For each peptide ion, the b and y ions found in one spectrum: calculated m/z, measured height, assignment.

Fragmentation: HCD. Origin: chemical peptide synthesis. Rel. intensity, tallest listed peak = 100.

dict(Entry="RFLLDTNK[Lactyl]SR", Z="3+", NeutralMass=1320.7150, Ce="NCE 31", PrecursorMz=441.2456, data=[(175.119, 85, "y_1"), (231.637, 10, "y_3 2+"), (262.151, 77, "y_2"), (304.177, 21, "b_2"), (323.190, 1, "b_5 2+"), (339.182, 4, "y_5 2+"), (373.713, 1, "b_6 2+"), (417.261, 100, "b_3"), (453.238, 2, "y_7 2+"), (462.267, 45, "y_3"), (530.345, 51, "b_4"), (530.793, 2, "b_8 2+"), (574.309, 1, "b_9 2+"), (576.310, 48, "y_4"), (645.372, 43, "b_5"), (677.358, 22, "y_5"), (746.420, 6, "b_6"), (792.385, 16, "y_6"), (860.462, 5, "b_7")])

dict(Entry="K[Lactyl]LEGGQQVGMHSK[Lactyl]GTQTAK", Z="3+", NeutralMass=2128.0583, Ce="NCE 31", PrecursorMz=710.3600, data=[(147.113, 37, "y_1"), (218.150, 12, "y_2"), (314.207, 55, "b_2"), (319.198, 22, "y_3"), (343.179, 1, "b_6 2+"), (443.250, 62, "b_3"), (446.740, 2, "y_8 2+"), (447.256, 5, "y_4"), (456.743, 1, "b_8 2+"), (500.271, 7, "b_4"), (515.270, 3, "y_9 2+"), (548.304, 4, "y_5"), (557.293, 6, "b_5"), (580.790, 9, "y_10 2+"), (605.325, 20, "y_6"), (609.301, 21, "y_11 2+"), (619.303, 2, "b_11 2+"), (658.835, 4, "y_12 2+"), (685.352, 7, "b_6"), (722.864, 3, "y_13 2+"), (786.894, 3, "y_14 2+"), (805.441, 11, "y_7"), (815.404, 13, "y_15 2+"), (843.915, 77, "y_16 2+"), (892.473, 28, "y_8"), (908.436, 100, "y_17 2+"), (956.465, 4, "b_17 2+"), (964.978, 26, "y_18 2+"), (1029.532, 14, "y_9"), (1160.573, 10, "y_10"), (1217.594, 43, "y_11"), (1316.663, 15, "y_12"), (1324.631, 4, "b_12")])

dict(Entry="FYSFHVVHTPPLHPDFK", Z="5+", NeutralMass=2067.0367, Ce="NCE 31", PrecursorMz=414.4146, data=[(147.113, 92, "y_1"), (253.634, 73, "y_4 2+"), (294.181, 100, "y_2"), (311.139, 13, "b_2"), (317.508, 17, "y_8 3+"), (341.653, 8, "b_5 2+"), (351.191, 16, "y_9 3+"), (396.877, 4, "y_10 3+"), (398.171, 7, "b_3"), (409.208, 13, "y_3"), (427.232, 29, "y_7 2+"), (440.721, 1, "b_7 2+"), (462.922, 5, "y_12 3+"), (475.758, 68, "y_8 2+"), (506.261, 42, "y_4"), (508.609, 7, "y_13 3+"), (509.251, 23, "b_8 2+"), (521.602, 4, "b_13 3+"), (526.282, 9, "y_9 2+"), (557.632, 10, "y_14 3+"), (559.775, 11, "b_9 2+"), (592.295, 2, "b_15 3+"), (608.301, 1, "b_10 2+"), (643.320, 7, "y_5"), (644.346, 12, "y_11 2+"), (682.298, 5, "b_5"), (693.880, 6, "y_12 2+"), (713.369, 3, "b_12 2+"), (756.404, 7, "y_6"), (762.410, 8, "y_13 2+"), (781.367, 2, "b_6"), (853.457, 22, "y_7"), (879.460, 2, "y_15 2+"), (880.435, 5, "b_7"), (950.509, 15, "y_8"), (1118.542, 2, "b_9")])

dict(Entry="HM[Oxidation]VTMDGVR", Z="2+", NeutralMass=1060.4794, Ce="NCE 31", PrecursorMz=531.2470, data=[(175.119, 37, "y_1"), (285.102, 61, "b_2"), (331.209, 84, "y_3"), (384.170, 7, "b_3"), (462.717, 3, "y_8 2+"), (485.218, 4, "b_4"), (577.276, 8, "y_5"), (678.324, 55, "y_6"), (731.285, 17, "b_6"), (777.392, 100, "y_7"), (788.307, 6, "b_7"), (887.375, 1, "b_8"), (924.428, 33, "y_8")])

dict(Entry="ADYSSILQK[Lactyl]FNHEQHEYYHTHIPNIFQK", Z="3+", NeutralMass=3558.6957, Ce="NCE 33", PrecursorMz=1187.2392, data=[(147.113, 11, "y_1"), (275.171, 13, "y_2"), (325.187, 28, "y_5 2+"), (350.135, 20, "b_3"), (422.240, 22, "y_3"), (524.199, 10, "b_5"), (637.283, 12, "b_6"), (746.420, 100, "y_6"), (1341.646, 17, "y_20 2+")])

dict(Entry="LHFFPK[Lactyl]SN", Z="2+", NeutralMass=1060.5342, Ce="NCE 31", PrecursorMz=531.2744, data=[(133.061, 94, "y_1"), (220.093, 56, "y_2"), (251.150, 58, "b_2"), (332.669, 2, "y_5 2+"), (398.219, 100, "b_3"), (406.203, 4, "y_6 2+"), (420.209, 8, "y_3"), (421.732, 3, "b_6 2+"), (517.262, 46, "y_4"), (545.287, 56, "b_4"), (642.340, 12, "b_5"), (664.330, 3, "y_5"), (842.456, 12, "b_6"), (929.488, 6, "b_7"), (948.457, 5, "y_7")])

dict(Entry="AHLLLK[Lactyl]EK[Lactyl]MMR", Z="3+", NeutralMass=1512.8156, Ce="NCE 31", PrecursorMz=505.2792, data=[(175.119, 67, "y_1"), (209.103, 55, "b_2"), (219.104, 5, "y_3 2+"), (306.159, 53, "y_2"), (319.162, 7, "y_4 2+"), (322.187, 60, "b_3"), (374.739, 12, "b_6 2+"), (435.271, 70, "b_4"), (437.200, 77, "y_3"), (439.261, 1, "b_7 2+"), (483.741, 8, "y_6 2+"), (540.283, 2, "y_7 2+"), (548.355, 67, "b_5"), (637.316, 94, "y_4"), (670.359, 3, "b_10 2+"), (748.472, 20, "b_6"), (766.359, 100, "y_5"), (877.514, 22, "b_7"), (966.475, 17, "y_6"), (1077.630, 4, "b_8"), (1079.559, 3, "y_7")])